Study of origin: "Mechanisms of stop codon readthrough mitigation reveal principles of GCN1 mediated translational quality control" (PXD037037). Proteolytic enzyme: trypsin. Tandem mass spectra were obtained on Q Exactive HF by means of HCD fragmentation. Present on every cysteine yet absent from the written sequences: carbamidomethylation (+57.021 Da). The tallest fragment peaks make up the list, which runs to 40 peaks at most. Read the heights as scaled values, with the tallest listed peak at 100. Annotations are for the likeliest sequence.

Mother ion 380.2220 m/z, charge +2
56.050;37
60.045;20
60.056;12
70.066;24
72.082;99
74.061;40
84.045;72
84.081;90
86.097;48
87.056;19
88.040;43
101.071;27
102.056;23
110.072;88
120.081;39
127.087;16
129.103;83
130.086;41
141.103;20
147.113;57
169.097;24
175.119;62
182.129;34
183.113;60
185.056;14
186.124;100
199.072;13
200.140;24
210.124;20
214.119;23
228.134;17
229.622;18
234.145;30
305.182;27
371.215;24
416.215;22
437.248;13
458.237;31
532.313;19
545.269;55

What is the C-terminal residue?
Lysine (K)

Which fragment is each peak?
147.113 y1 +K | 234.145 y2 +S | 305.182 y3 +A | 532.313 y5 +VQ | 228.134 b2 +QV | 129.103 y1-H2O | 130.086 y1-NH3 | 416.215 y4-NH3 | 210.124 b2-H2O | 437.248 b4-H2O | 101.071 a1 | 200.140 a2 | 371.215 parent-H2O^2 | 60.045 imm. S | 72.082 imm. V | 84.045 imm. Q-NH3 | 84.081 imm. K-NH3

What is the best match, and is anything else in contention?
{"QVVQASK": "95%"}

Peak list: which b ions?
b2.

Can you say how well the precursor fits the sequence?
From the calculated m/z, 380.2216, an error of +1.0 ppm follows.